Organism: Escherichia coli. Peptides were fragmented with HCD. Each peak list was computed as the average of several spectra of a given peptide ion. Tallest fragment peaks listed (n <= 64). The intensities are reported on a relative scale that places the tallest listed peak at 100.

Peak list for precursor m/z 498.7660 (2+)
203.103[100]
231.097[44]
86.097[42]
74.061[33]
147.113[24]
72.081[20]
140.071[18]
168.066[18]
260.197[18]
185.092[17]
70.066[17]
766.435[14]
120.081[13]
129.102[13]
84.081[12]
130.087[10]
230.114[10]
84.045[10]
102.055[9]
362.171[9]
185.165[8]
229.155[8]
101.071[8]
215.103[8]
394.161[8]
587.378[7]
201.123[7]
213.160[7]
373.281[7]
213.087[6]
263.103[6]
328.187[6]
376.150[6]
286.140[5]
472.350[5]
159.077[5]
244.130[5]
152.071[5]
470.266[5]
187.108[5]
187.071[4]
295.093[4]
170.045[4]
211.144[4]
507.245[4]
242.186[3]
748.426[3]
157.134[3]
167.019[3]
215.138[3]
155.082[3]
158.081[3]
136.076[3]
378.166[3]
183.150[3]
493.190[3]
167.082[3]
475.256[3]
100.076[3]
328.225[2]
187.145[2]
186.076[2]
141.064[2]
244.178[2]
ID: TEFDV(diox)ILK
Probability: 99%
Next best: -
Molecular formula: C45H73N9O16
Order not fixed by the main ion series: T1-E2
Peak labels:
  203.103 a(2)
  231.097 b(2)
  86.097 imm(L/I)
  74.061 a(1)
  147.113 y(1)
  72.081 imm(V)
  260.197 y(2)
  766.435 y(6)
  120.081 imm(F)
  129.102 y(1)-18
  84.081 imm(K-17)
  130.087 y(1)-17
  84.045 imm(E-18)
  102.055 imm(E)
  394.161 int FDV(diox)
  373.281 y(3)
  213.087 b(2)-18
  263.103 int FD
  507.245 int FDV(diox)I
  242.186 y(2)-18
  748.426 y(6)-18
  378.166 b(3)
  493.190 b(4)